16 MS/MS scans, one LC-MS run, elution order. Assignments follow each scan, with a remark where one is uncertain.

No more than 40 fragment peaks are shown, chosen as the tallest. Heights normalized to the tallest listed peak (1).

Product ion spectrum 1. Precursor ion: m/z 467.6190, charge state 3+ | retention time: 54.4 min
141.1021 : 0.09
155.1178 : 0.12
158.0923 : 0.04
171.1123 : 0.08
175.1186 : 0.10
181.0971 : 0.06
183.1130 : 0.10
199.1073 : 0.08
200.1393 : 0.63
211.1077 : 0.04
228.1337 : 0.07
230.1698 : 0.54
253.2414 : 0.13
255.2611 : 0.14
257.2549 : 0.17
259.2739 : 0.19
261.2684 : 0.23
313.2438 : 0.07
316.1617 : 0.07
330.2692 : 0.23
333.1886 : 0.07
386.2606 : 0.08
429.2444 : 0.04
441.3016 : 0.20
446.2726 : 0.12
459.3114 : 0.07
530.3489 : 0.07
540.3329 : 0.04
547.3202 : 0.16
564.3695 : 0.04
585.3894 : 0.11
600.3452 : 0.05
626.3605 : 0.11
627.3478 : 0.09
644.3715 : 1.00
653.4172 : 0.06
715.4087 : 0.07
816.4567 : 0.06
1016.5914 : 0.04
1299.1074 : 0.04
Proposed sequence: NIK(+229.16)TAPTIGTR, 99%
Elemental formula: C58[13C]4H110N17[15N]O18 | Monoisotopic mass: 1399.8350 Da
Assignments: 175.1186 y1, 333.1886 y3, 446.2726 y4, 547.3202 y5, 644.3715 y6, 715.4087 y7, 816.4567 y8, 228.1337 b2, 585.3894 b3, 158.0923 y1-NH3, 316.1617 y3-NH3, 429.2444 y4-NH3, 626.3605 y6-H2O, 627.3478 y6-NH3, 211.1077 b2-NH3, 200.1393 a2, 171.1123 int. IG, 181.0971 int. PT-H2O, 199.1073 int. PT, 441.3016 int. K(+229.16)T-H2O, 459.3114 int. K(+229.16)T, 530.3489 int. K(+229.16)TA, 230.1698 tag ion

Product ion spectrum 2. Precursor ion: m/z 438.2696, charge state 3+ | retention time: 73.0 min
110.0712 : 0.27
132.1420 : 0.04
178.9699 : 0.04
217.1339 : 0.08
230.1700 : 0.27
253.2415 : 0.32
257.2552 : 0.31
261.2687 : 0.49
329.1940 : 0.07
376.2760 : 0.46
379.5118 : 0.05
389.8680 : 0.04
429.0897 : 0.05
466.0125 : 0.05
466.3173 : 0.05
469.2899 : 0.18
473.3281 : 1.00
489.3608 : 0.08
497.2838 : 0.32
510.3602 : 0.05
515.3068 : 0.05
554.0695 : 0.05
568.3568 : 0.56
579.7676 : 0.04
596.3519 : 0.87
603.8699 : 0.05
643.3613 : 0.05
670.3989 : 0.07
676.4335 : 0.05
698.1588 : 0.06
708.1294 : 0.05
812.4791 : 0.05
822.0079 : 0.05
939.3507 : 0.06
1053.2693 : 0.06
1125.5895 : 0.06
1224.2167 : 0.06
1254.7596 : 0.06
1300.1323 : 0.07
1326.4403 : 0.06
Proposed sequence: ATRPAVPFPK(+229.16), 99%
Elemental formula: C59[13C]4H102N15[15N]O14 | Monoisotopic mass: 1311.7866 Da
Assignments: 376.2760 y1, 473.3281 y2, 329.1940 b3, 497.2838 b5, 596.3519 b6, 469.2899 a5, 568.3568 a6, 230.1700 tag ion

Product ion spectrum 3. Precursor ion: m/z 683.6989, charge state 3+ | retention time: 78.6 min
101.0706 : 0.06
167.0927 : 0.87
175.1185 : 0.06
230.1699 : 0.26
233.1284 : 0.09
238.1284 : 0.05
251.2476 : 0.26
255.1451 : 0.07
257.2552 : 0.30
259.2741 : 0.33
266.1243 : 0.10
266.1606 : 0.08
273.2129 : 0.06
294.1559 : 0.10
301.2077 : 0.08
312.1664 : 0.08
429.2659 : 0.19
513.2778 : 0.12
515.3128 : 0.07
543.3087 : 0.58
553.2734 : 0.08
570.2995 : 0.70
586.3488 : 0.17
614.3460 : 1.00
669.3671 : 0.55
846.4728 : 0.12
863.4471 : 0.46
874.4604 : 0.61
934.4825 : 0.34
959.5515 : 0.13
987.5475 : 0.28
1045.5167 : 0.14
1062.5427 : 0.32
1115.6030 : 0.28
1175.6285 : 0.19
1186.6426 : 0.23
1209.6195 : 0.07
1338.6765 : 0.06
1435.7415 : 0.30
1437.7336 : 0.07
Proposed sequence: (+229.16)-AQNAPYLQAH(+57.02)VGPSGPR, 90%
Elemental formula: C87[13C]4H142N27[15N]O26 | Monoisotopic mass: 2048.0755 Da
Assignments: 175.1185 y1, 513.2778 y5, 570.2995 y6, 669.3671 y7, 863.4471 y8, 934.4825 y9, 1062.5427 y10, 1175.6285 y11, 1435.7415 y13, 301.2077 b1, 429.2659 b2, 543.3087 b3, 614.3460 b4, 874.4604 b6, 987.5475 b7, 1115.6030 b8, 1186.6426 b9, 255.1451 y2-NH3, 312.1664 y3-NH3, 553.2734 y6-NH3, 1045.5167 y10-NH3, 273.2129 a1, 515.3128 a3, 586.3488 a4, 959.5515 a7, 238.1284 int. AH(+57.02)-CO, 266.1243 int. AH(+57.02), 266.1606 int. H(+57.02)V-CO, 294.1559 int. H(+57.02)V, 101.0706 Q immonium, 230.1699 tag ion

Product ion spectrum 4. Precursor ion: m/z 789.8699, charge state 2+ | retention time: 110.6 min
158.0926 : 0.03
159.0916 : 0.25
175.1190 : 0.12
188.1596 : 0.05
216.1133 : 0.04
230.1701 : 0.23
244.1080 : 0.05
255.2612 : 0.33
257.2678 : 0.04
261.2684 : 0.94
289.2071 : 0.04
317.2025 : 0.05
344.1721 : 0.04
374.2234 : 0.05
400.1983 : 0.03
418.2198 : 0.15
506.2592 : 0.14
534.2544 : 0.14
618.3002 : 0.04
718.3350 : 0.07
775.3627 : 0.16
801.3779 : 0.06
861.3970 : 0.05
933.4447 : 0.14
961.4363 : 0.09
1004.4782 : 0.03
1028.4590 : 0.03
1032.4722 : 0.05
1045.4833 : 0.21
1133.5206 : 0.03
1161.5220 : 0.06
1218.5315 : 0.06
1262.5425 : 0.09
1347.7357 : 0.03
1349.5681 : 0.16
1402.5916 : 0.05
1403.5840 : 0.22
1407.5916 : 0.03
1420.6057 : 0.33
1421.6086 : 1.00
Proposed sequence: (+229.16)-SGC(+57.02)PSGWAEGWR, 75% / other, 25%
Assignments: 175.1190 y1, 418.2198 y3, 618.3002 y5, 861.3970 y7, 1045.4833 y9, 1262.5425 y11, 317.2025 b1, 374.2234 b2, 534.2544 b3, 718.3350 b5, 775.3627 b6, 961.4363 b7, 1032.4722 b8, 1161.5220 b9, 1218.5315 b10, 158.0926 y1-NH3, 344.1721 y2-NH3, 1028.4590 y9-NH3, 289.2071 a1, 506.2592 a3, 933.4447 a7, 1004.4782 a8, 1133.5206 a9, 159.0916 W immonium, 230.1701 tag ion

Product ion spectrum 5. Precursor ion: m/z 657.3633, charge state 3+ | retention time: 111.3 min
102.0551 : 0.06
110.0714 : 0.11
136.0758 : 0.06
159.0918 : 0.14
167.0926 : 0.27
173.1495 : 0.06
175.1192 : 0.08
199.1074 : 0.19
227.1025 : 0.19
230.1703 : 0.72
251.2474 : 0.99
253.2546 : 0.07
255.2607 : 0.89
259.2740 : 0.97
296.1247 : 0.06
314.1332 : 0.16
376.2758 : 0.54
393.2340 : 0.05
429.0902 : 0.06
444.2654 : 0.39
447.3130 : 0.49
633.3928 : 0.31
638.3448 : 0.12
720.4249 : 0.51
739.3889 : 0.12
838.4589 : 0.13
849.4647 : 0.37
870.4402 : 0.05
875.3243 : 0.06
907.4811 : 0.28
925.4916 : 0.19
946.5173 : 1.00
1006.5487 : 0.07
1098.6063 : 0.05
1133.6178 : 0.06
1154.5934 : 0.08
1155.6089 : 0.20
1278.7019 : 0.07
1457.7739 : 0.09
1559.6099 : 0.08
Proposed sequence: (+229.16)-VDH(+57.02)TVSVPESWAK(+229.16), 75% / other, 25%
Assignments: 376.2758 y1, 447.3130 y2, 633.3928 y3, 720.4249 y4, 849.4647 y5, 946.5173 y6, 444.2654 b2, 638.3448 b3, 739.3889 b4, 838.4589 b5, 925.4916 b6, 907.4811 b6-H2O, 1006.5487 b7-H2O, 199.1074 int. PE-CO, 227.1025 int. PE, 296.1247 int. PES-H2O, 314.1332 int. PES, 102.0551 E immonium, 110.0714 H immonium, 159.0918 W immonium, 230.1703 tag ion

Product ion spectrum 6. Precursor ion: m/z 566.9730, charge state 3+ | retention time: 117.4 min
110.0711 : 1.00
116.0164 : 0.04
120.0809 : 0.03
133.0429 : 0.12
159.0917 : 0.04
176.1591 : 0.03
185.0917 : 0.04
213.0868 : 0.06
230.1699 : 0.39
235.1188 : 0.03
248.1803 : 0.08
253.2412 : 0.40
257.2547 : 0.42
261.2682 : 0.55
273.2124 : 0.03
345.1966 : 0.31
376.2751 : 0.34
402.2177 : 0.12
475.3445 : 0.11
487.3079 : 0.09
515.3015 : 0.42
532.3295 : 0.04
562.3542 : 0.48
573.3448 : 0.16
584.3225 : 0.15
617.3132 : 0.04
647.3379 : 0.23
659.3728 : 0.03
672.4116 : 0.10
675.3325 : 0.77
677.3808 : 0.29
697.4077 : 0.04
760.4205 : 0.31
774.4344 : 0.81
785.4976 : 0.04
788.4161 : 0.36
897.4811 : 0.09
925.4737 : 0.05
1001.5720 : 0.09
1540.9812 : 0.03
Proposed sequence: (+229.16)-N(+0.98)GIC(+57.02)LHPDWK(+229.16), 99%
Elemental formula: C71[13C]8H121N17[15N]2O20S | Monoisotopic mass: 1697.8965 Da
Assignments: 376.2751 y1, 562.3542 y2, 677.3808 y3, 774.4344 y4, 345.1966 b1, 402.2177 b2, 515.3015 b3, 675.3325 b4, 788.4161 b5, 925.4737 b6, 659.3728 y3-H2O, 487.3079 a3, 647.3379 a4, 760.4205 a5, 897.4811 a6, 185.0917 int. PD-CO, 213.0868 int. PD, 235.1188 int. HP, 110.0711 H immonium, 133.0429 C(cam) immonium, 159.0917 W immonium, 230.1699 tag ion

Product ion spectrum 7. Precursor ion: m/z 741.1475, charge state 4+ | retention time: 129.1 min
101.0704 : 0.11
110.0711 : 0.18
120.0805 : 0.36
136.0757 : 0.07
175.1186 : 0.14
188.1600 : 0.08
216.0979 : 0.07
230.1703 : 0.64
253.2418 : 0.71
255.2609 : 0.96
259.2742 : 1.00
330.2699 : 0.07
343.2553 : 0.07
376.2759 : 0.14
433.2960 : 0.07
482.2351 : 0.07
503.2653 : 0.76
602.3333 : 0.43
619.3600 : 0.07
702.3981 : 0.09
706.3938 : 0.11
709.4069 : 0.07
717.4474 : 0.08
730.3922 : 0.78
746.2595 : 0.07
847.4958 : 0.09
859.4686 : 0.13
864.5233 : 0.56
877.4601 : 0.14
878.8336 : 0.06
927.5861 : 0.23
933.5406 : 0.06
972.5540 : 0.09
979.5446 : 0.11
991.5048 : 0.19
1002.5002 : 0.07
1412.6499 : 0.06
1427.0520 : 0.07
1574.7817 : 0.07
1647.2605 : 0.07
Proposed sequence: (+229.16)-TGDVQFNLQDYDK(+229.16)N(+0.98)GAGFK(+229.16)R, 90%
Elemental formula: C123[13C]12H208N31[15N]3O40 | Monoisotopic mass: 2960.5601 Da
Assignments: 175.1186 y1, 864.5233 y6, 979.5446 y7, 503.2653 b3, 602.3333 b4, 730.3922 b5, 877.4601 b6, 991.5048 b7, 847.4958 y6-NH3, 702.3981 a5, 101.0704 Q immonium, 120.0805 F immonium, 136.0757 Y immonium, 230.1703 tag ion

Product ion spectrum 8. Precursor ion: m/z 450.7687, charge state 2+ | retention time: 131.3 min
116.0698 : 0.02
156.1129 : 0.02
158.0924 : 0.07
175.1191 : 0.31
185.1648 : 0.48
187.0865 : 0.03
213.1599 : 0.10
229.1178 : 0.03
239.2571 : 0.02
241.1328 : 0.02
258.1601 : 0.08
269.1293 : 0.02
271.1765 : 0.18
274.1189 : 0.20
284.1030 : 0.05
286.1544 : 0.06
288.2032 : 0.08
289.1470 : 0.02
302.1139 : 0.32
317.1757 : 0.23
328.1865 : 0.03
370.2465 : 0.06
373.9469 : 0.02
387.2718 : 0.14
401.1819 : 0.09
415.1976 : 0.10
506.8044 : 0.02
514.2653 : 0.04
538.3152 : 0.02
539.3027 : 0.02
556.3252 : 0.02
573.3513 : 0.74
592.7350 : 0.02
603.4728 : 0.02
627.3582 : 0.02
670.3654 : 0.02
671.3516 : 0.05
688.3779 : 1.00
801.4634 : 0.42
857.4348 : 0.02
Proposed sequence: VLDWVLR, 99%
Elemental formula: C43H69N11O10 | Monoisotopic mass: 899.5229 Da
Assignments: 175.1191 y1, 288.2032 y2, 387.2718 y3, 573.3513 y4, 688.3779 y5, 801.4634 y6, 213.1599 b2, 328.1865 b3, 514.2653 b4, 158.0924 y1-NH3, 271.1765 y2-NH3, 370.2465 y3-NH3, 556.3252 y4-NH3, 670.3654 y5-H2O, 671.3516 y5-NH3, 185.1648 a2, 229.1178 int. LD, 258.1601 int. WV-CO, 274.1189 int. DW-CO, 286.1544 int. WV, 302.1139 int. DW, 401.1819 int. DWV, 415.1976 int. LDW

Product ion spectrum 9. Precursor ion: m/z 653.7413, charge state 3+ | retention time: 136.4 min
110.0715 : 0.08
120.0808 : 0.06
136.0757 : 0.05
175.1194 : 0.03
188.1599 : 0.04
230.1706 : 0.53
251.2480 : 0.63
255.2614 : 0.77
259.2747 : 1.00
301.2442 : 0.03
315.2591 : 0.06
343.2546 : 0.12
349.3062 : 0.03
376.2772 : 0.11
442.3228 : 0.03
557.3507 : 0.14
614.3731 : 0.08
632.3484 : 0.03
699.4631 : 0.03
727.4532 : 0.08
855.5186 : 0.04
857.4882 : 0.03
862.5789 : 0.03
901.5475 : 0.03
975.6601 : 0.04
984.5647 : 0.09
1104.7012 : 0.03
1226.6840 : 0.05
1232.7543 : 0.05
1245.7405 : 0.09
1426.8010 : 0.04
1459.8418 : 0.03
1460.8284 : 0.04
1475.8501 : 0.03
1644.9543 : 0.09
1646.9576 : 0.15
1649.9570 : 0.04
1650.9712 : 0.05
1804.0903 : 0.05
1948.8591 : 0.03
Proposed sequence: (+229.16)-LVN(+0.98)GIQELEK(+229.16)K(+229.16), 99%
Elemental formula: C80[13C]12H158N17[15N]3O25 | Monoisotopic mass: 1958.2021 Da
Assignments: 376.2772 y1, 862.5789 y3, 975.6601 y4, 1104.7012 y5, 1232.7543 y6, 343.2546 b1, 442.3228 b2, 557.3507 b3, 614.3731 b4, 727.4532 b5, 855.5186 b6, 984.5647 b7, 1226.6840 b9, 315.2591 a1, 699.4631 a5, 230.1706 tag ion

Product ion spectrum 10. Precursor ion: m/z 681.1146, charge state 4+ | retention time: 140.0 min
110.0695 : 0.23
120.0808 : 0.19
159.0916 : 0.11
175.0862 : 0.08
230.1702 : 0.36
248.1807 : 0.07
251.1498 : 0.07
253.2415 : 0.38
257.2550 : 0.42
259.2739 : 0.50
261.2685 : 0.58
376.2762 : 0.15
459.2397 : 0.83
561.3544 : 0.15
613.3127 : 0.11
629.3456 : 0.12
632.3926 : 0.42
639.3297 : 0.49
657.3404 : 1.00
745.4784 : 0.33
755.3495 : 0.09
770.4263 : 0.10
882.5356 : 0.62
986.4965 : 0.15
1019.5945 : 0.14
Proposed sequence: (+229.16)-GGDPTITDVN(+0.98)GFNALHHLAANK(+229.16), 75% / (+229.16)-GGDPTITDVNGFN(+0.98)ALHHLAANK(+229.16), 15%
Assignments (first sequence): 376.2762 y1, 561.3544 y3, 632.3926 y4, 745.4784 y5, 882.5356 y6, 1019.5945 y7, 459.2397 b3, 657.3404 b5, 770.4263 b6, 986.4965 b8, 639.3297 b5-H2O, 629.3456 a5, 251.1498 int. LH, 110.0695 H immonium, 120.0808 F immonium, 230.1702 tag ion

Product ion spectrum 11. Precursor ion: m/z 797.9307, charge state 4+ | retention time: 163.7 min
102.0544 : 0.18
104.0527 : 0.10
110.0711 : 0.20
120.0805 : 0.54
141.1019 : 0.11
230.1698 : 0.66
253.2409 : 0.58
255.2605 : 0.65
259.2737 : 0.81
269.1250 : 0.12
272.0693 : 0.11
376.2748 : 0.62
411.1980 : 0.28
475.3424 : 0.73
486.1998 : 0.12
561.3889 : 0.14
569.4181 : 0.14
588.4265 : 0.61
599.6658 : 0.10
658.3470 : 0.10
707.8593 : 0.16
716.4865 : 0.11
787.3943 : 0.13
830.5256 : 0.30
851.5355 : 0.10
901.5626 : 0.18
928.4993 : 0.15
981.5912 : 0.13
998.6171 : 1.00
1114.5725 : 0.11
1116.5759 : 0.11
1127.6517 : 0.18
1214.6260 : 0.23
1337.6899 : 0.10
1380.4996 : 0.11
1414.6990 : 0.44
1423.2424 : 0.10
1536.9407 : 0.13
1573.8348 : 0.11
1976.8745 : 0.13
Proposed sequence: (+229.16)-AYH(+57.02)EQLSVAEITNATFEPANQLVK(+229.16), 70% / other, 30%
Assignments: 376.2748 y1, 475.3424 y2, 588.4265 y3, 716.4865 y4, 830.5256 y5, 901.5626 y6, 998.6171 y7, 1127.6517 y8, 658.3470 b3, 787.3943 b4, 1214.6260 b8, 1414.6990 b10, 707.8593 b10²⁺, 981.5912 y7-NH3, 411.1980 int. PANQ, 102.0544 E immonium, 110.0711 H immonium, 120.0805 F immonium, 230.1698 tag ion

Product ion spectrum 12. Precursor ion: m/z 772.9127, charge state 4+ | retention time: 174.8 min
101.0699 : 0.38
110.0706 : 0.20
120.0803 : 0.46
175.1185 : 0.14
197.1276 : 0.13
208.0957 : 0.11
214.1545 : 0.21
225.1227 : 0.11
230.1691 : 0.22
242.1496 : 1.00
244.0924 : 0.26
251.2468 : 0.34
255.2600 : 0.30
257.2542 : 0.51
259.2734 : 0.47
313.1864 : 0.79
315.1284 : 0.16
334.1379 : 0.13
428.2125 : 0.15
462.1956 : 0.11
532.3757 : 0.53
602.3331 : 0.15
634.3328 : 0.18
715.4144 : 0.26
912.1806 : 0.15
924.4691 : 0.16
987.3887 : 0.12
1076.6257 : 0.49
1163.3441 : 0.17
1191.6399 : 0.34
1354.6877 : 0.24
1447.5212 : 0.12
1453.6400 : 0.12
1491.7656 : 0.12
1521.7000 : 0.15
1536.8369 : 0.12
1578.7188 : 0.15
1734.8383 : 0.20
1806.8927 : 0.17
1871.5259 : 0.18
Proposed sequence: IQALQLFADQLIGGEHYDSGAITDK(+229.16)R, 90%
Elemental formula: C134[13C]4H219N36[15N]O43 | Monoisotopic mass: 3087.6192 Da
Assignments: 175.1185 y1, 532.3757 y2, 1076.6257 y8, 1191.6399 y9, 1491.7656 y11, 1734.8383 y14, 924.4691 y15²⁺, 242.1496 b2, 313.1864 b3, 225.1227 b2-NH3, 214.1545 a2, 244.0924 int. DQ, 315.1284 int. ADQ, 334.1379 int. FAD, 428.2125 int. ADQL, 462.1956 int. FADQ, 101.0699 Q immonium, 110.0706 H immonium, 120.0803 F immonium, 230.1691 tag ion

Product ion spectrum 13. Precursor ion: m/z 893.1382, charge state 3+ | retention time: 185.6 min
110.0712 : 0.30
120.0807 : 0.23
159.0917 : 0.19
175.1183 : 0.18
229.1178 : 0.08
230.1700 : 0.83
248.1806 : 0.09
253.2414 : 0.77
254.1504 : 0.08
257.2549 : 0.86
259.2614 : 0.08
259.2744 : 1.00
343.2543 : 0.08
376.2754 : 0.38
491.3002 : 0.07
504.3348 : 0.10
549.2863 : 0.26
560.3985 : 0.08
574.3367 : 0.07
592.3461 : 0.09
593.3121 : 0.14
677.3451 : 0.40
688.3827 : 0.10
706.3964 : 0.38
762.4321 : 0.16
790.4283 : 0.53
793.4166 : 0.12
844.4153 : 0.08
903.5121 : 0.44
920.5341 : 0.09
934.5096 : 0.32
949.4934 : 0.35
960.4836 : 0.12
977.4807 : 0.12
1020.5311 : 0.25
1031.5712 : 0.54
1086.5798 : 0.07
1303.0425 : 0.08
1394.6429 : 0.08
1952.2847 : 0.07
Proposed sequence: (+229.16)-FGDQILQIN(+0.98)GQNVAGWNTDK(+229.16), 75% / (+229.16)-FGDQILQINGQN(+0.98)VAGWNTDK(+229.16), 10% / other, 15%
Assignments (first sequence): 376.2754 y1, 491.3002 y2, 592.3461 y3, 706.3964 y4, 949.4934 y6, 1020.5311 y7, 549.2863 b3, 677.3451 b4, 790.4283 b5, 903.5121 b6, 1031.5712 b7, 574.3367 y3-H2O, 688.3827 y4-H2O, 762.4321 a5, 229.1178 int. IN(+0.98), 120.0807 F immonium, 159.0917 W immonium, 230.1700 tag ion

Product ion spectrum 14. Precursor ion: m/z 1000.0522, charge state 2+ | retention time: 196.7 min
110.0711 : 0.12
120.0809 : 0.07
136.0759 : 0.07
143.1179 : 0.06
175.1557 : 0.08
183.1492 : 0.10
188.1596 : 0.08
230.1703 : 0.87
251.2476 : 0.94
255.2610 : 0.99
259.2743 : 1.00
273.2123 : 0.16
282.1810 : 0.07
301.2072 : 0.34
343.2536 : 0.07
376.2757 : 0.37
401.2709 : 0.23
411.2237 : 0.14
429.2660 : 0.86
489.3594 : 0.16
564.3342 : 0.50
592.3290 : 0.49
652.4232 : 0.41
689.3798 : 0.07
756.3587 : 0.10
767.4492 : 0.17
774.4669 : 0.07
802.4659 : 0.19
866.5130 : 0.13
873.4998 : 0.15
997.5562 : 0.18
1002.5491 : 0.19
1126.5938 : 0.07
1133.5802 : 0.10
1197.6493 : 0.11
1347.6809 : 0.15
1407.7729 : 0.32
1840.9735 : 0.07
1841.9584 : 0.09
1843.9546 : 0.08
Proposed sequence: (+229.16)-AQYPIAEMVDYLK(+229.16), 75% / other, 25%
Assignments: 376.2757 y1, 489.3594 y2, 652.4232 y3, 767.4492 y4, 866.5130 y5, 997.5562 y6, 1126.5938 y7, 1407.7729 y10, 301.2072 b1, 429.2660 b2, 592.3290 b3, 689.3798 b4, 802.4659 b5, 873.4998 b6, 1002.5491 b7, 1133.5802 b8, 1347.6809 b10, 273.2123 a1, 401.2709 a2, 564.3342 a3, 774.4669 a5, 282.1810 int. PIA, 411.2237 int. PIAE, 136.0759 Y immonium, 230.1703 tag ion

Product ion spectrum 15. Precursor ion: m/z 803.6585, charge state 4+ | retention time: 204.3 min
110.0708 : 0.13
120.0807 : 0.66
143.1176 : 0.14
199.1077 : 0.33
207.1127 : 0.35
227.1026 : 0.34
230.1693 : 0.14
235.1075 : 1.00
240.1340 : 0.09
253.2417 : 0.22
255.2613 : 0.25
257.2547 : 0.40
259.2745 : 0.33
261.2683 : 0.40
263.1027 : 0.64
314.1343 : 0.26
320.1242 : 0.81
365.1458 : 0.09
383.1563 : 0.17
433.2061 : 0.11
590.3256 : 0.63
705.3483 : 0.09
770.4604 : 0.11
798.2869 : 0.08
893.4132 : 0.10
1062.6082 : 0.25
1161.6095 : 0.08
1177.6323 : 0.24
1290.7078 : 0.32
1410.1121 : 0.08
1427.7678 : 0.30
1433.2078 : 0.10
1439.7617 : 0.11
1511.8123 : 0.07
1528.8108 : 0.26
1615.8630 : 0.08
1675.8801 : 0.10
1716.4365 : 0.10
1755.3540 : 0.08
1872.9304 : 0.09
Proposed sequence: DFGLSFPESSVQELFTHIDK(+229.16)DGSGTIR, 90%
Elemental formula: C140[13C]4H220N35[15N]O47 | Monoisotopic mass: 3210.6036 Da
Assignments: 590.3256 y6, 705.3483 y7, 1062.6082 y8, 1177.6323 y9, 1290.7078 y10, 1427.7678 y11, 1528.8108 y12, 1675.8801 y13, 263.1027 b2, 320.1242 b3, 433.2061 b4, 893.4132 b8, 1511.8123 y12-NH3, 235.1075 a2, 199.1077 int. PE-CO, 227.1026 int. PE, 314.1343 int. PES, 110.0708 H immonium, 120.0807 F immonium, 230.1693 tag ion

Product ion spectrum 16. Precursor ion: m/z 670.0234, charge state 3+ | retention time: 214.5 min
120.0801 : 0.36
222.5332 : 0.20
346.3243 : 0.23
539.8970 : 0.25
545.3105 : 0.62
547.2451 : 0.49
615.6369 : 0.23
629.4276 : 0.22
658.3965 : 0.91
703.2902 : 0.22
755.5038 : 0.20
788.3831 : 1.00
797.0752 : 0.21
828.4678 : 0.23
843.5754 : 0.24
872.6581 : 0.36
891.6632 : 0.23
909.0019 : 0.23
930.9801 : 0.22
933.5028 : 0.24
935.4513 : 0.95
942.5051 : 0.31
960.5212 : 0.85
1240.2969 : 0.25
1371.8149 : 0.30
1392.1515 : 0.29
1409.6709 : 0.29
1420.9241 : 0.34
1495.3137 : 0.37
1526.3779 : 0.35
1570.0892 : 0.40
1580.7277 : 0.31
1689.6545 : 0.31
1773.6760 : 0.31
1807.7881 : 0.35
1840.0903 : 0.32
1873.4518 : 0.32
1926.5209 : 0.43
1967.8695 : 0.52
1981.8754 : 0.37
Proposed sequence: (+229.16)-LSDLTSNLFGALAEN(+0.98)GR, 65% / other, 35%
Assignments: 547.2451 y5, 788.3831 y8, 935.4513 y9, 545.3105 b3, 658.3965 b4, 960.5212 b7, 828.4678 b6-H2O, 942.5051 b7-H2O, 120.0801 F immonium

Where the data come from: Material from Mytilus galloprovincialis was analysed. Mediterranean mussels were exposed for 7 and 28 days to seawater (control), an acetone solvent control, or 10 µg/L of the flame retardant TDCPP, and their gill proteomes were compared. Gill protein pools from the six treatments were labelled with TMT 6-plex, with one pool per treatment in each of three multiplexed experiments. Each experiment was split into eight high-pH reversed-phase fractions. Gill proteins extracted in urea/thiourea/CHAPS, pooled (4 gills), acetone-precipitated, reduced, alkylated, trypsin-digested, TMT6plex-labelled, high-pH reversed-phase fractionated (8 fractions); nanoLC-MS/MS on an LTQ Orbitrap Elite. Cleavage enzyme: trypsin. Tandem mass spectra were obtained on LTQ Orbitrap Elite.